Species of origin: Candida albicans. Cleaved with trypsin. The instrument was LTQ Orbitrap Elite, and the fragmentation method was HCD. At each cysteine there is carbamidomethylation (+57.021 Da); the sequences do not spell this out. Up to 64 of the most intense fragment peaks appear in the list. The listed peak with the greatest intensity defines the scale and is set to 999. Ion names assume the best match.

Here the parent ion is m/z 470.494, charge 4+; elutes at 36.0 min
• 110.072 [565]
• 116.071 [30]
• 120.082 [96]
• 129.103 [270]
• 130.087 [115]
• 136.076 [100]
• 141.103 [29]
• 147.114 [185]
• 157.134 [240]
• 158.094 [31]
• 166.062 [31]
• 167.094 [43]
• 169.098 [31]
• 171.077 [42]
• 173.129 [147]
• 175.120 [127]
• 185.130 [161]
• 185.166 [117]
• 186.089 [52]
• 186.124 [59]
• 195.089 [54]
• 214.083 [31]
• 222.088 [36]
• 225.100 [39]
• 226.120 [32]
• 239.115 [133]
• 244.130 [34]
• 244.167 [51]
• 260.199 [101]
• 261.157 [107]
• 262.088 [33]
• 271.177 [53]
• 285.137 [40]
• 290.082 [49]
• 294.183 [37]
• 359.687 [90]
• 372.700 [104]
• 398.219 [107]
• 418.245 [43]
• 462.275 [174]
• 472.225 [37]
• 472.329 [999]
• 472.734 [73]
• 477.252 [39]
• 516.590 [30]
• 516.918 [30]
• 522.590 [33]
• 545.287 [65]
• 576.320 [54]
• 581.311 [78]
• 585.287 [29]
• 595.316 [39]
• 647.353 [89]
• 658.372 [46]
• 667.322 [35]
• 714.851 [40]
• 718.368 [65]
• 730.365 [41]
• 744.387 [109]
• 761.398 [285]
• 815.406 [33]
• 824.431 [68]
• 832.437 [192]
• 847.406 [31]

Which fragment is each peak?
m/z 110.07: H immonium
m/z 129.10: y1-H2O
m/z 147.11: y1
m/z 185.17: a2
m/z 130.09: y1-NH3
m/z 261.16: y2
m/z 398.22: y3
m/z 120.08: F immonium
m/z 545.29: y4
m/z 658.37: y5
m/z 714.85: y13(2+)
m/z 477.25: y8(2+)
m/z 244.13: y2-NH3
m/z 522.59: y14(3+)
m/z 585.29: y10(2+)

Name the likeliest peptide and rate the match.
VLTHSTATDGTHIFHNK, 99%

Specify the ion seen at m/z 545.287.
The ion at m/z 545.287 is y4, corresponding to the last 4 residues (FHNK), charge 1+.

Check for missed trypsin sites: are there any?
There are none.

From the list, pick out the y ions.
y1, y2, y3, y4, y5, y8, y10, y13 and y14.

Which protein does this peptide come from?
Phosphatidylinositol-3-phosphatase (SAC1, A0A1D8PEV5), residues 2 to 18.